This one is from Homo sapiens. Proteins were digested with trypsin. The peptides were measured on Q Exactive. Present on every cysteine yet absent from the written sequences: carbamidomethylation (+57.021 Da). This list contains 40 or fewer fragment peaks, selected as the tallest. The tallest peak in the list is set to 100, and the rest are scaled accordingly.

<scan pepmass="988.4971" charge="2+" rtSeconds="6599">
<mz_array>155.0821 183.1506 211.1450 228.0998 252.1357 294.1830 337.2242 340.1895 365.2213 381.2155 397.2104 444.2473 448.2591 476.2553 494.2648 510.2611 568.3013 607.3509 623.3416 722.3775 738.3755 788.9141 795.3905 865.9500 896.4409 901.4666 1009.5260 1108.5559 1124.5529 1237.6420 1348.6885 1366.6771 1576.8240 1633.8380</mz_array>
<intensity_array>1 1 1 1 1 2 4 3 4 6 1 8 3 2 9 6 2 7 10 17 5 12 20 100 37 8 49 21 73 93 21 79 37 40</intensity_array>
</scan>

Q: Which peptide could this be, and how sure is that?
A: SSAPGPLELDLTGDLESFK, secure

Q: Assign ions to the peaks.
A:
  294.1830 y2
  381.2155 y3
  510.2611 y4
  623.3416 y5
  738.3755 y6
  795.3905 y7
  896.4409 y8
  1009.5260 y9
  1124.5529 y10
  1237.6420 y11
  1366.6771 y12
  1576.8240 y14
  788.9141 y14++
  1633.8380 y15
  865.9500 y16++
  901.4666 y17++
  1348.6885 y12-H2O
  228.0998 b3-H2O
  155.0821 internal PG
  183.1506 internal PL-CO
  211.1450 internal PL
  252.1357 internal PGP
  340.1895 internal PLE
  365.2213 internal PGPL
  397.2104 internal GPLE
  494.2648 internal PGPLE
  568.3013 internal PLELD
  607.3509 internal PGPLEL